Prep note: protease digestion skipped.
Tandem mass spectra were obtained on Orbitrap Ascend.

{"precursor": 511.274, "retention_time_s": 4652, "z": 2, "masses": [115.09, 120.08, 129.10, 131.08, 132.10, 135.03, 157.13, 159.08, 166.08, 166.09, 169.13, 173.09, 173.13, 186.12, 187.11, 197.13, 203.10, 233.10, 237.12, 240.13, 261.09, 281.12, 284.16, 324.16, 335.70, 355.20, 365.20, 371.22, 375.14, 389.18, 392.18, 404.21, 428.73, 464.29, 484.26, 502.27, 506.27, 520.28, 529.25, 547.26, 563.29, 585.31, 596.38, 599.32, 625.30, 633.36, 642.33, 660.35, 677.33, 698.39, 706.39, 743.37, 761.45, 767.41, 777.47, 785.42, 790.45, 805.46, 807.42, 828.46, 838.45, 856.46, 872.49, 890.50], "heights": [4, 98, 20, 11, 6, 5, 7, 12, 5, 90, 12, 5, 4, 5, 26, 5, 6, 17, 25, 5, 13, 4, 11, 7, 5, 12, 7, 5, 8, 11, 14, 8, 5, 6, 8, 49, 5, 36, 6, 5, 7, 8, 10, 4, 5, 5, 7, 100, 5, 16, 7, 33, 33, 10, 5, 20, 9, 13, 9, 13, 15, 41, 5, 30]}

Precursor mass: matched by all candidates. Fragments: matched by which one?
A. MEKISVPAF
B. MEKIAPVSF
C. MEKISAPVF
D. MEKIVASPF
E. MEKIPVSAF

Option E. Per candidate, the matched b and y ions number 12 for A, 10 for B, 11 for C, 10 for D and 15 for E.

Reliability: 99%
Peak annotations: 120.08 (imm(F)), 131.08 (int(SA-28)), 159.08 (int(SA)), 166.09 (y1), 169.13 (int(PV-28)), 187.11 (int(VS)), 197.13 (int(PV)), 233.10 (a2), 237.12 (y2), 261.09 (b2), 284.16 (int(PVS)), 324.16 (y3), 355.20 (int(PVSA)), 389.18 (b3), 428.73 (b8(2+)), 484.26 (b4-18), 502.27 (b4), 520.28 (y5), 599.32 (b5), 633.36 (y6), 698.39 (b6), 761.45 (y7), 767.41 (b7-18), 785.42 (b7), 828.46 (a8), 838.45 (b8-18), 856.46 (b8), 872.49 (y8-18), 890.50 (y8)